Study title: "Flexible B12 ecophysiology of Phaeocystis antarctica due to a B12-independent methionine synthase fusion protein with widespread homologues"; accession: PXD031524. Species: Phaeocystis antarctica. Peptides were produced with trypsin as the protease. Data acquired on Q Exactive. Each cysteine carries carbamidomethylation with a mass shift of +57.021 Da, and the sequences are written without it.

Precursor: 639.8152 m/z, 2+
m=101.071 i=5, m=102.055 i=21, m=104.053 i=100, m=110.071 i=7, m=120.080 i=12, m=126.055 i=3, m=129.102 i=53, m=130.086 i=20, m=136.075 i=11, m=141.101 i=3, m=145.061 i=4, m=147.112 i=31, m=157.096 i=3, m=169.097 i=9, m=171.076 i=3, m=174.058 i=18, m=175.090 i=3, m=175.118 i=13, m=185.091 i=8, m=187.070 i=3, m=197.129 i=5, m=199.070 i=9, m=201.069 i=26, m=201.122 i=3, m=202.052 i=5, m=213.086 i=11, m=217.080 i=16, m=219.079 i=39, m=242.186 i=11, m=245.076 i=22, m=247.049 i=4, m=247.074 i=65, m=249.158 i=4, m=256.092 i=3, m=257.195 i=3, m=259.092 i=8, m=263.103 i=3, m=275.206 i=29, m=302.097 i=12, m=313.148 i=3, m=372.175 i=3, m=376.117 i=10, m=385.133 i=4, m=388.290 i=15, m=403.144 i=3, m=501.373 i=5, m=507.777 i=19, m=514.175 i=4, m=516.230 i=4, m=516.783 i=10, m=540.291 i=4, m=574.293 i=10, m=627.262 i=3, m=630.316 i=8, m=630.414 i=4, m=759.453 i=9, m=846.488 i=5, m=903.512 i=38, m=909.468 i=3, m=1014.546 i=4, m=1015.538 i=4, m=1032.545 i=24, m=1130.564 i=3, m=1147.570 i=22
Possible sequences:
* MDEGSEELLKK	0.99
Elemental formula: C53H91N13O21S; Theoretical neutral mass: 1277.6173 Da; Mass error: -1.1 ppm; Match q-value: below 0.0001; Protein: ATP synthase subunit alpha (atpA, G9FIC2); Residues: 482-492; Protein's organism: Phaeocystis antarctica; Order taken from the database: none
Peaks accounted for:
mz,ion
147.112,y1
275.206,y2
388.290,y3
501.373,y4
630.414,y5
759.453,y6
846.488,y7
903.512,y8
1032.545,y9
516.783,y9²⁺
1147.570,y10
574.293,y10²⁺
247.074,b2
376.117,b3
129.102,y1-H2O
130.086,y1-NH3
257.195,y2-H2O
1014.546,y9-H2O
1015.538,y9-NH3
507.777,y9-H2O²⁺
1130.564,y10-NH3
219.079,a2
145.061,GS internal
187.070,EG internal
199.070,SE-H2O internal
217.080,SE internal
242.186,LK internal
245.076,DE internal
259.092,EE internal
302.097,DEG internal
372.175,EEL internal
403.144,EGSE internal
102.055,imm E
104.053,imm M